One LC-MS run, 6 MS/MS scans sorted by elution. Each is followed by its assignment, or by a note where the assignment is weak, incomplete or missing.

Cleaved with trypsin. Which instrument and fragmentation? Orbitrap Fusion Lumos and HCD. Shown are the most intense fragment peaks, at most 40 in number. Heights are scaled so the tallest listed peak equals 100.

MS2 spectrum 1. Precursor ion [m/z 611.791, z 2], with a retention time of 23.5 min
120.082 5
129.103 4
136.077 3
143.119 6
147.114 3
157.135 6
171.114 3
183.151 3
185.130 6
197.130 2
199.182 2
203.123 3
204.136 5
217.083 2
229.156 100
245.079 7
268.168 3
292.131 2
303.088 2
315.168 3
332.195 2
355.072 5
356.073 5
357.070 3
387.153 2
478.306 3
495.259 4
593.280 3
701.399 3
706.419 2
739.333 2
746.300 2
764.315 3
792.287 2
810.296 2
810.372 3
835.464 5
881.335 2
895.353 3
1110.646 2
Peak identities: y2 +PL (229.156), b2 +AI (185.130), b7 (764.315), b8 +M (895.353), b7-H2O (746.300), a2 (157.135), internal-VP (197.130)
Best hit: AIASC(cam)TC(cam)MVPL
Probability correct: 0.55

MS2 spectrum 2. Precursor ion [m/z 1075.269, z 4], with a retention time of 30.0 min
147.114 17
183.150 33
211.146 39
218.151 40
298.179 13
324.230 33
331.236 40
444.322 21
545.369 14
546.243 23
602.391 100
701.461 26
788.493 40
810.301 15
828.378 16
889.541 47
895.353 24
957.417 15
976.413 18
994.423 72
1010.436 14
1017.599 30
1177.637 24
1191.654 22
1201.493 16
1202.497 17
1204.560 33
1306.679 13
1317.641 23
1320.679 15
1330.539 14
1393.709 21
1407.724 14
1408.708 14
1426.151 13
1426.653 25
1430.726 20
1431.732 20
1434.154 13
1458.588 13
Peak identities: y1 +K (147.114), y2 +A (218.151), y3 +L (331.236), y4 +L (444.322), y5 +T (545.369), y6 +G (602.391), y7 +V (701.461), y8 +S (788.493), y9 +T (889.541), y10 +Q (1017.599), y11 +C(pam) (1191.654), y13 +SE (1407.724), b8 (895.353), b9 +V (994.423), b11 +PL (1204.560), b12 +L (1317.641), b13 +L (1430.726), y26-NH3(2+) (1426.151), b9-H2O (976.413), internal-PL-CO (183.150), internal-PL (211.146), internal-PLL (324.230), y26-NH3(2+) isotope (1426.653), b13 isotope (1431.732)
Best hit: AIASC(cam)TC(cam)MVPLLLP(ox)LSTETGEEEDEQSEC(pam)QTSVGTLLAK
Probability correct: 0.40

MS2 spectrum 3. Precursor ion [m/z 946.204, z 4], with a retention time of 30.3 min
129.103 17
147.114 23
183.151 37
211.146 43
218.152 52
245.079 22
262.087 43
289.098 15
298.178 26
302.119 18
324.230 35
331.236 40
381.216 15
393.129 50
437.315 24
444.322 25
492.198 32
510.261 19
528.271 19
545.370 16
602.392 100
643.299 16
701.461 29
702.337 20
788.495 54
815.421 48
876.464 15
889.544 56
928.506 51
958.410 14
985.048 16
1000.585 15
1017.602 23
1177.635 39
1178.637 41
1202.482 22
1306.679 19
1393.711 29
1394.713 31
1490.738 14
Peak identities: y1 +K (147.114), y2 +A (218.152), y3 +L (331.236), y4 +L (444.322), y5 +T (545.370), y6 +G (602.392), y7 +V (701.461), y8 +S (788.495), y9 +T (889.544), y10 +Q (1017.602), y11 +C(cam) (1177.635), y12 +E (1306.679), y13 +S (1393.711), b2 +TC(cam) (262.087), b3 +M (393.129), b4 +V (492.198), b6 +PL (702.337), b7 +L (815.421), b8 +L (928.506), y1-H2O (129.103), y10-NH3 (1000.585), internal-PL-CO (183.151), internal-PL (211.146), internal-ED (245.079), internal-C(cam)Q (289.098), internal-PLL (324.230), internal-PLLL (437.315), y11 isotope (1178.637), y13 isotope (1394.713)
Best hit: TC(cam)MVPLLLP(ox)LSTETGEEEDEQSEC(cam)QTSVGTLLAK
Probability correct: 0.99

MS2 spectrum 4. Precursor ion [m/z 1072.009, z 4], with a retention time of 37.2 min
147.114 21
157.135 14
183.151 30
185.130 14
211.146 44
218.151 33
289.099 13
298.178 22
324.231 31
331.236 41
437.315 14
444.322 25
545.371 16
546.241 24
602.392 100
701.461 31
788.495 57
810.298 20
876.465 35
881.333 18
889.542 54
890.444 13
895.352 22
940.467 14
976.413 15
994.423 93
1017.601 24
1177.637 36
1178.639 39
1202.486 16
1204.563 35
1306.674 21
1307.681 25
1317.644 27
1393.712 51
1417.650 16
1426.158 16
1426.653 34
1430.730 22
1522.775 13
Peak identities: y1 +K (147.114), y2 +A (218.151), y3 +L (331.236), y4 +L (444.322), y5 +T (545.371), y6 +G (602.392), y7 +V (701.461), y8 +S (788.495), y9 +T (889.542), y10 +Q (1017.601), y11 +C(cam) (1177.637), y12 +E (1306.674), y13 +S (1393.712), b2 +AI (185.130), b8 (895.352), b9 +V (994.423), b11 +PL (1204.563), b12 +L (1317.644), b13 +L (1430.730), b9-H2O (976.413), a2 (157.135), internal-PL-CO (183.151), internal-PL (211.146), internal-C(cam)Q (289.099), internal-PLL (324.231), internal-PLLL (437.315), y11 isotope (1178.639), y12 isotope (1307.681)
Best hit: AIASC(cam)TC(cam)MVPLLLP(ox)LSTETGEEEDEQSEC(cam)QTSVGTLLAK as its M+1 isotope
Probability correct: 0.99

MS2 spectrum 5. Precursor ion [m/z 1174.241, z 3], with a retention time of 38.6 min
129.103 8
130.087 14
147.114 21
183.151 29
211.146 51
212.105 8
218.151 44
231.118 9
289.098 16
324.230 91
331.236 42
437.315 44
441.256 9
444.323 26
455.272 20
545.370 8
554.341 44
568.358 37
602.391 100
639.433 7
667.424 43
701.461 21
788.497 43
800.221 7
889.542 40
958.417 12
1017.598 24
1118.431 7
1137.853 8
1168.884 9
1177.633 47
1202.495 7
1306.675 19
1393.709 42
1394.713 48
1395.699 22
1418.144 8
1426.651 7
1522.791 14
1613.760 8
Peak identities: y1 +K (147.114), y2 +A (218.151), y3 +L (331.236), y4 +L (444.323), y5 +T (545.370), y6 +G (602.391), y7 +V (701.461), y8 +S (788.497), y9 +T (889.542), y10 +Q (1017.598), y11 +C(cam) (1177.633), y12 +E (1306.675), y13 +S (1393.709), b2 +MV (231.118), b4 +PL (441.256), b5 +L (554.341), b6 +L (667.424), y1-H2O (129.103), y1-NH3 (130.087), a6 (639.433), internal-PL-CO (183.151), internal-PL (211.146), internal-C(cam)Q (289.098), internal-PLL (324.230), internal-PLLL (437.315), y13 isotope (1394.713)
Best hit: MVPLLLP(ox)LSTETGEEEDEQSEC(cam)QTSVGTLLAK
Probability correct: 0.99

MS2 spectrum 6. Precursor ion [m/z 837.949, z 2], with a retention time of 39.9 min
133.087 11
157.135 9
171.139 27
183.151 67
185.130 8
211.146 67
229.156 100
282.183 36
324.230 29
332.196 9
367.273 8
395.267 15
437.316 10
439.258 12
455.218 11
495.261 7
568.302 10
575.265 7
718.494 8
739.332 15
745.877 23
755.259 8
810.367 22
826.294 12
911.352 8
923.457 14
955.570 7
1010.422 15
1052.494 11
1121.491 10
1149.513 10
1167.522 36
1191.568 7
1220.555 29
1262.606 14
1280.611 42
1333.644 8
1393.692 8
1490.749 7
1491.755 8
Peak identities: y2 +PL (229.156), y13 (1490.749), b2 +AI (185.130), b8 (911.352), b9 +V (1010.422), b11 +PL (1220.555), b12 +L (1333.644), y2-H2O (211.146), y3-H2O (324.230), y4-H2O (437.316), a2 (157.135), y13 isotope (1491.755)
Best hit: AIASC(cam)TC(cam)M(ox)VPLLLPL
Probability correct: 0.80